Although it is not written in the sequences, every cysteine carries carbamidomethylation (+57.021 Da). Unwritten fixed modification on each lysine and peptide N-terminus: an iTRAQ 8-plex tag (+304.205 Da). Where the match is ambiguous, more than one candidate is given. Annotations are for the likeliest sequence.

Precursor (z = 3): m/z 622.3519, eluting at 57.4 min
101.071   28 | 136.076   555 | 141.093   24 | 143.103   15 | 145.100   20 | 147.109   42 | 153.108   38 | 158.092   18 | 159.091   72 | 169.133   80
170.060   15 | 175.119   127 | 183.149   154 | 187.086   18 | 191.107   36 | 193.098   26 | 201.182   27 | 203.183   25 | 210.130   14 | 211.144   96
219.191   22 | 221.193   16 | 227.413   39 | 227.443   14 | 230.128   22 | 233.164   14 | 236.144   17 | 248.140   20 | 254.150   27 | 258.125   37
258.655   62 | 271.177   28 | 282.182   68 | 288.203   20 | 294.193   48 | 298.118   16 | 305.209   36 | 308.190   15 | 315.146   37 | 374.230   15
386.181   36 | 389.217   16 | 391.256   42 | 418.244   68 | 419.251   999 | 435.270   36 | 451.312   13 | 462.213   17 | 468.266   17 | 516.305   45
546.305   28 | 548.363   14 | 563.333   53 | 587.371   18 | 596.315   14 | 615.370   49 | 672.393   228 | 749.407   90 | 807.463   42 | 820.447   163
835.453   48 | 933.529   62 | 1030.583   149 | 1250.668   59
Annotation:
* 175.12 = y1
* 288.20 = y2
* 435.27 = y3
* 563.33 = y4
* 749.41 = y5
* 820.45 = y6
* 933.53 = y7
* 1030.58 = y8
* 1250.67 = y10
* 419.25 = b1
* 516.31 = b2
* 615.37 = b3
* 672.39 = b4
* 835.45 = b5
* 158.09 = y1-NH3
* 271.18 = y2-NH3
* 418.24 = y3-NH3
* 546.31 = y4-NH3
* 391.26 = a1
* 807.46 = a5
* 183.15 = PL-CO internal
* 211.14 = PL internal
* 230.13 = AW-CO internal
* 254.15 = PVG internal
* 258.13 = AW internal
* 282.18 = PLA internal
* 315.15 = WQ internal
* 386.18 = AWQ internal
* 389.22 = QFL internal
* 462.21 = WQF internal
* 596.32 = PLAWQ internal
* 101.07 = immonium Q
* 136.08 = immonium Y
* 159.09 = immonium W
Candidate peptides:
1. NPVGYPLAWQFLR [99%]
PTMs: only the fixed ones
Formula: C83[13C]7H133N22[15N]O20
Monoisotopic mass: 1864.0302 Da
Mass error: +1.9 ppm
Cleavages seen: 12 of 12

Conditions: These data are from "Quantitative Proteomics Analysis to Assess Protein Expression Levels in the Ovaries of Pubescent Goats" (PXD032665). Sample from Capra hircus. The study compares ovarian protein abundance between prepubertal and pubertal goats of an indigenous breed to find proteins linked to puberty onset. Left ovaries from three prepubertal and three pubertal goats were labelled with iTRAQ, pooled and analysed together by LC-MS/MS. The sample: strain: Anhui white goat; material: ovary; itraq mix: prepubertal and pubertal ovaries. Proteins were subjected to digestion with trypsin. For these measurements the instrument was Q Exactive HF.